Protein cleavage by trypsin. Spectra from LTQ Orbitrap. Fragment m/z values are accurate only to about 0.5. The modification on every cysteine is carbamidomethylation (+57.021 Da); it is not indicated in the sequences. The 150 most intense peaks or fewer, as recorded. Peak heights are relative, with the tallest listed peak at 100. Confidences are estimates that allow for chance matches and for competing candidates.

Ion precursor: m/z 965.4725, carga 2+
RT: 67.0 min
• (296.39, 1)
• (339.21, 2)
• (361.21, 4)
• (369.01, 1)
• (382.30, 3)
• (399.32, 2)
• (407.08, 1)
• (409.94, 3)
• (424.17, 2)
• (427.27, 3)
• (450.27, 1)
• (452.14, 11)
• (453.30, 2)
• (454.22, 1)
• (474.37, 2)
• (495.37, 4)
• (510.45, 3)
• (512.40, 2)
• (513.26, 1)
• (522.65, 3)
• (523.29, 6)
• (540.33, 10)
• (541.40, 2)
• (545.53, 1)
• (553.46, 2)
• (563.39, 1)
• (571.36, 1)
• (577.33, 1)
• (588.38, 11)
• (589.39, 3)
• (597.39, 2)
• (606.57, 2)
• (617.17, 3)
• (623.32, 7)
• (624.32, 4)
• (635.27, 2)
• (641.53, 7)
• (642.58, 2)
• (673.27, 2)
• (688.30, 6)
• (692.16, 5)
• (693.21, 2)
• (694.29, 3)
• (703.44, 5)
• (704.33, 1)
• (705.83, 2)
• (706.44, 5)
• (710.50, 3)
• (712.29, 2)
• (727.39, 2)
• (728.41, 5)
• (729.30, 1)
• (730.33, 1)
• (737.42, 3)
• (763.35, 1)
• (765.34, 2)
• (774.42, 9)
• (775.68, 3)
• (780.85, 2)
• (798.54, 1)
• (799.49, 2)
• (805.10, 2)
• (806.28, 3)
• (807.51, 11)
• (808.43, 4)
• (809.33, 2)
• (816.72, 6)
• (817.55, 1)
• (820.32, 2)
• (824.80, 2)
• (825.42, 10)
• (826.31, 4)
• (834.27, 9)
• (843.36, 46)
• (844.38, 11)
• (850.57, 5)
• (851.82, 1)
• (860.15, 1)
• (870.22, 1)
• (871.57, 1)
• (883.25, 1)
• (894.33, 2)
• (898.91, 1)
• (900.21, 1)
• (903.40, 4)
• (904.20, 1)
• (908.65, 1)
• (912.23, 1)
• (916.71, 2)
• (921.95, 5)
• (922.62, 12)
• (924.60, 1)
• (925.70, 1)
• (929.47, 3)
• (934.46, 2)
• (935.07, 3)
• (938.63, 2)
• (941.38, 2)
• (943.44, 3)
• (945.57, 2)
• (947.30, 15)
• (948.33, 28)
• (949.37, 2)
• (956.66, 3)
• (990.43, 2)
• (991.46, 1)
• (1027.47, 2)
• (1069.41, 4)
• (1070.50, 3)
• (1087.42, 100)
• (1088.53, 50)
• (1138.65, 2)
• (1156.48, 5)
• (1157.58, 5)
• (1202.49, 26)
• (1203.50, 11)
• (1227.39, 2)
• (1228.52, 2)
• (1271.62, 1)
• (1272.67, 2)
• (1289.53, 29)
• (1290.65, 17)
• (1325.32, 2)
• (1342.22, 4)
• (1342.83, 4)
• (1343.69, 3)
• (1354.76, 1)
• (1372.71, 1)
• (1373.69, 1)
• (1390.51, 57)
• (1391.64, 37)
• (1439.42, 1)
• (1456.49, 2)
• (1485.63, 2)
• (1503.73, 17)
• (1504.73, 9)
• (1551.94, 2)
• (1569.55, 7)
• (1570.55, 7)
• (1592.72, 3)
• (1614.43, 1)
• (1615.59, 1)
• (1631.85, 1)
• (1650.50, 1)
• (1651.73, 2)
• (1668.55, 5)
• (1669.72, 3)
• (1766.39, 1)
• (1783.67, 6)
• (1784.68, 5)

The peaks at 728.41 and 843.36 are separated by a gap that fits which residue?
The residue mass of aspartate (D) is 115.03, which matches the gap of 114.95.

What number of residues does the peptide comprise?
19 residues.

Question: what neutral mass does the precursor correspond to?
1928.930 Da, found by subtracting 1.00728 from the m/z and multiplying the difference by 2.

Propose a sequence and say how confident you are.
LGGAQITSDPSEADNIVDK [firm, 99%]

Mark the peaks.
[(361.21, "y3"), (588.38, "y5"), (703.44, "y6"), (774.42, "y7"), (903.40, "y8"), (1087.42, "y10"), (1202.49, "y11"), (1289.53, "y12"), (1390.51, "y13"), (1503.73, "y14"), (427.27, "b5"), (540.33, "b6"), (728.41, "b8"), (843.36, "b9"), (1156.48, "b12"), (1783.67, "b18"), (1069.41, "y10-H2O"), (807.51, "y15-H2O^2"), (523.29, "b6-NH3"), (623.32, "b7-H2O"), (710.50, "b8-H2O"), (825.42, "b9-H2O"), (1138.65, "b12-H2O"), (1651.73, "b17-NH3"), (541.40, "b6+i"), (589.39, "y5+i"), (704.33, "y6+i"), (729.30, "b8+i"), (844.38, "b9+i"), (904.20, "y8+i"), (1088.53, "y10+i"), (1203.50, "y11+i"), (1290.65, "y12+i"), (1391.64, "y13+i"), (1504.73, "y14+i"), (1784.68, "b18+i")]

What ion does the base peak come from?
m/z 1087.42, ion y10, the last 10 residues (PSEADNIVDK), charge 1+.